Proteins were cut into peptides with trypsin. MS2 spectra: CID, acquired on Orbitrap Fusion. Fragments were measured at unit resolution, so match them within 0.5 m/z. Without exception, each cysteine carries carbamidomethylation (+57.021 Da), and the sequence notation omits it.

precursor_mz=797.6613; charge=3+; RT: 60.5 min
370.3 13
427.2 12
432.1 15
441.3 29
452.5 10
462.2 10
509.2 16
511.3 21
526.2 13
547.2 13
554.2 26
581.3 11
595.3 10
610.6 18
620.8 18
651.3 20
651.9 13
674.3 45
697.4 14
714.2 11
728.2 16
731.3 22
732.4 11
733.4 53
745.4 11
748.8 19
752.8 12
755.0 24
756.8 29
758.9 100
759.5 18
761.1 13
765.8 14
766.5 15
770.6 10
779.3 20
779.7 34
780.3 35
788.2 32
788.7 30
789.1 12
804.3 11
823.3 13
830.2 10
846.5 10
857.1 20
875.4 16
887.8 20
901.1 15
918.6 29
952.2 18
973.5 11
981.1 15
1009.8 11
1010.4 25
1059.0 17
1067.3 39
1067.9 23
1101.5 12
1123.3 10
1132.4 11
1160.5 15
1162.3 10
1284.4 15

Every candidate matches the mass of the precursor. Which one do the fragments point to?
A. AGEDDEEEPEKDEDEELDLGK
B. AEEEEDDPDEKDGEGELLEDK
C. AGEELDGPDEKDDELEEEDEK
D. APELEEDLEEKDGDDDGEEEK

Choice A, AGEDDEEEPEKDEDEELDLGK. Series b and y, matched ions: 16 for A, 4 for B, 4 for C and 6 for D.

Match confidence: 99%
What each peak is: y4 (432.1), y6 (674.3), b7-H2O or b13-H2O^2 (728.2), y13^2 (758.9), y14^2 (823.3), b8 (875.4), y15^2 (887.8), y8 (918.6), y17^2 (1010.4), y18^2 (1067.3), b10 (1101.5), y19^2 (1132.4), y20^2 (1160.5)